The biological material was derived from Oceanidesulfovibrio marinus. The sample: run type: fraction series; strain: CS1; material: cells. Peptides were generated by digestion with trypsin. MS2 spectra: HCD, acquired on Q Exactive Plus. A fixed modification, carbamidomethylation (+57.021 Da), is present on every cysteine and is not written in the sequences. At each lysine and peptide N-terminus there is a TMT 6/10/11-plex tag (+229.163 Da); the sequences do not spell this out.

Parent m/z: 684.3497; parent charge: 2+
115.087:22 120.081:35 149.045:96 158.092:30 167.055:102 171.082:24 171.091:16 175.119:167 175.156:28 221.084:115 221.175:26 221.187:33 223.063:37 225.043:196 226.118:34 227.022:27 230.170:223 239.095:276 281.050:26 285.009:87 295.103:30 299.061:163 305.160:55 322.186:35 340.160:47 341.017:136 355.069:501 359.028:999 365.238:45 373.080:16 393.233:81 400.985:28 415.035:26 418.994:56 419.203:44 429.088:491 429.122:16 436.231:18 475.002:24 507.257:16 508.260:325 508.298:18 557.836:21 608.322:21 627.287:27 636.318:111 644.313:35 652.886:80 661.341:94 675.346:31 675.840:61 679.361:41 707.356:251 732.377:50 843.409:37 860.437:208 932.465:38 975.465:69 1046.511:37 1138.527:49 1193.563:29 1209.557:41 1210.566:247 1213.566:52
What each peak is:
| m/z | ion |
|---|---|
| 175.119 | y1 +R |
| 322.186 | y2 +F |
| 436.231 | y3 +N |
| 661.341 | y5 +PQ |
| 732.377 | y6 +A |
| 860.437 | y7 +Q |
| 975.465 | y8 +D |
| 393.233 | b1 +Y |
| 508.260 | b2 +D |
| 636.318 | b3 +Q |
| 707.356 | b4 +A |
| 932.465 | b6 +PQ |
| 1046.511 | b7 +N |
| 158.092 | y1-NH3 |
| 305.160 | y2-NH3 |
| 419.203 | y3-NH3 |
| 644.313 | y5-NH3 |
| 843.409 | y7-NH3 |
| 365.238 | a1 |
| 608.322 | a3 |
| 679.361 | a4 |
| 675.346 | precursor-H2O++ |
| 675.840 | precursor-NH3++ |
| 340.160 | internal PQN |
| 120.081 | imm(F) |
| 230.170 | cleaved tag |
Best candidate: YDQAPQNFR (very strong, 99%)
Theoretical neutral mass: 1366.6833 Da; Intensity explained: 34%; Cleavages seen: 7 of 8; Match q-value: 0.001; Measured neutral mass: 1366.685 Da; Cleavage: one end was not made by the enzyme